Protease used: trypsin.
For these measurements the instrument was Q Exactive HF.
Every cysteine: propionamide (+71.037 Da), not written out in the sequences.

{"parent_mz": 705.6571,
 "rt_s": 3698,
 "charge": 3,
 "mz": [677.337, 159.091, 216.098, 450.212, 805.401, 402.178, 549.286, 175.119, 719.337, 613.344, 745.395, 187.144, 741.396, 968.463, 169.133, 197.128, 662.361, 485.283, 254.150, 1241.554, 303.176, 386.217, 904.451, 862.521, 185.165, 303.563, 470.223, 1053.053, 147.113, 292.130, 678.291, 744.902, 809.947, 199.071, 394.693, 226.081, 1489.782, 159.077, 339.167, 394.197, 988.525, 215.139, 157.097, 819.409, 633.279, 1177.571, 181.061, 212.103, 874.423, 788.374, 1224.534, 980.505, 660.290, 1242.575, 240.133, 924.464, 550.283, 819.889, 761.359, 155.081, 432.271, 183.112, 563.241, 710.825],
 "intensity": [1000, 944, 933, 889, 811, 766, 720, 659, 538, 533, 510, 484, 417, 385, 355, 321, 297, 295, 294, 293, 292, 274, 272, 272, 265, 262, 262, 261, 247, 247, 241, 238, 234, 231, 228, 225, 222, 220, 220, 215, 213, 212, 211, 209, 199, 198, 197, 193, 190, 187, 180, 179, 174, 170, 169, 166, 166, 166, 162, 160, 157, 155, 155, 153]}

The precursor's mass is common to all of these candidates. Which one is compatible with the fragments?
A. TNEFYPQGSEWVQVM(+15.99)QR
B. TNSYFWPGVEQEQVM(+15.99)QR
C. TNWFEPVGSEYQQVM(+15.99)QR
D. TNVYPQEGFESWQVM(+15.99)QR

C = TNWFEPVGSEYQQVM(+15.99)QR. The matched b and y ions number 6 for A, 6 for B, 13 for C and 6 for D.

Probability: 0.99
Ion assignments:
m/z 175.119: y1 +R
m/z 303.176: y2 +Q
m/z 450.212: y3 +M(+15.99)
m/z 549.286: y4 +V
m/z 677.337: y5 +Q
m/z 805.401: y6 +Q
m/z 968.463: y7 +Y
m/z 1241.554: y10 +GSE
m/z 719.337: y12++ +PV
m/z 216.098: b2 +TN
m/z 402.178: b3 +W
m/z 678.291: b5 +FE
m/z 874.423: b7 +PV
m/z 386.217: y3-CH4SO
m/z 485.283: y4-CH4SO
m/z 613.344: y5-CH4SO
m/z 788.374: y6-NH3
m/z 394.693: y6-NH3++
m/z 1224.534: y10-NH3
m/z 710.825: y12-NH3++
m/z 199.071: b2-NH3
m/z 660.290: b5-H2O
m/z 157.097: internal VG
m/z 169.133: internal PV-CO
m/z 197.128: internal PV
m/z 254.150: internal PVG
m/z 292.130: internal YQ
m/z 470.223: internal PVGSE
m/z 159.091: imm(W)